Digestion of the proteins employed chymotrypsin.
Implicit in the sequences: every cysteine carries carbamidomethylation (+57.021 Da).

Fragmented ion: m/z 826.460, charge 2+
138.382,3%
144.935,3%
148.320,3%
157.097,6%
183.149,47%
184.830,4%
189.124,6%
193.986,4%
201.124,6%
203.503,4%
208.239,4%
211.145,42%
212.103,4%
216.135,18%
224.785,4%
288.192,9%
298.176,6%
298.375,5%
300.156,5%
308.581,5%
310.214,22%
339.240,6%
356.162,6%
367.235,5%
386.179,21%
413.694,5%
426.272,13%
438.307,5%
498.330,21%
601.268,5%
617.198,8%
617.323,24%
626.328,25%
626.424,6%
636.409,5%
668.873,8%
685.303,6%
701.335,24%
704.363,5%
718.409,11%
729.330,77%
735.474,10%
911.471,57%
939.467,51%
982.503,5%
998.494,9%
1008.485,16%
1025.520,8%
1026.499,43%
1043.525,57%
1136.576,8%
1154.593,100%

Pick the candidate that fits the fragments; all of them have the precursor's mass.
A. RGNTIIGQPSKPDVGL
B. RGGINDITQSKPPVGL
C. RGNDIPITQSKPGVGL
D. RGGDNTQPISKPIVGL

The answer is D.

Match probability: 99%
Assignments:
1154.593 → b11
729.330 → b7
911.471 → a9
939.467 → b9
183.149 → PI-CO internal
1026.499 → b10
211.145 → PI internal
626.328 → b12(2+)
617.323 → b12-H2O(2+)
701.335 → a7
310.214 → PIV internal
498.330 → y5
386.179 → b4
216.135 → SK internal
1008.485 → b10-H2O
426.272 → PISK internal
288.192 → y3
1136.576 → b11-H2O
201.124 → IS internal
339.240 → KPI internal
157.097 → VG internal
298.176 → PIS internal
189.124 → y2
626.424 → y6
601.268 → b6
413.694 → b8(2+)
367.235 → PIVG internal
438.307 → KPIV internal
636.409 → PISKPI internal